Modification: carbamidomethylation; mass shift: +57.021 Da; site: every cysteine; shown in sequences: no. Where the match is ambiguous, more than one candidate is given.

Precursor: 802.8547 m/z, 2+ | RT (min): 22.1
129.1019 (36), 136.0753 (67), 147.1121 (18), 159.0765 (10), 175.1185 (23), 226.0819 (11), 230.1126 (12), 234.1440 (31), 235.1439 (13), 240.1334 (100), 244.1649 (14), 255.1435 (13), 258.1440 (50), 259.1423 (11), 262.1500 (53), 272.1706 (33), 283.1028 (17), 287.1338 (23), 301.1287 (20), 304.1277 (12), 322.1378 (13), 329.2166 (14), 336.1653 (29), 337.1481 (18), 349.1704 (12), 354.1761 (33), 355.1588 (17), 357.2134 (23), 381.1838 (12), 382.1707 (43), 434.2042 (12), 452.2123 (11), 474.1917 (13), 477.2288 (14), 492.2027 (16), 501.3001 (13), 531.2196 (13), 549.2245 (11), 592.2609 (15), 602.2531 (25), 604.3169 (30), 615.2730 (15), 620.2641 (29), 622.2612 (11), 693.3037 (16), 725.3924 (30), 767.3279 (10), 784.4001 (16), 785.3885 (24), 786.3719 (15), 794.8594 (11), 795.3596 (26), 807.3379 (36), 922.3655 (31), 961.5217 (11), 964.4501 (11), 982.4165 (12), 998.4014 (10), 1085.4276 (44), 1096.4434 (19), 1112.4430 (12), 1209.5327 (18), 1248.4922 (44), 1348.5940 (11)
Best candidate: GTVVYYDGQMNDSR
Chance of being right: 99%
Modified residues: none; Matched intensity: 37%; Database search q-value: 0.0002; Species: Arabidopsis thaliana; Order taken from the database: G1-T2, G8-Q9, M10-D12
Peak assignments: y(1) at 175.1185, y(2) at 262.1500, y(5) at 622.2612, y(7) at 807.3379, y(8) at 922.3655, y(9) at 1085.4276, y(10) at 1248.4922, b(2) at 159.0765, b(3) at 258.1440, b(4) at 357.2134, y(4)-NH3 at 474.1917, b(3)-H2O at 240.1334, a(4) at 329.2166, imm(Y) at 136.0753

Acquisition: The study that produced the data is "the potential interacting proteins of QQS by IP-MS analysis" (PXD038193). The sample was prepared from Arabidopsis thaliana. Conditions of this sample: material: anthers; time: flower stage 12-15; genotype: wild type; extract: anti-FLAG immunoprecipitation. The digest was prepared with trypsin. How were the spectra acquired? On LTQ, using HCD.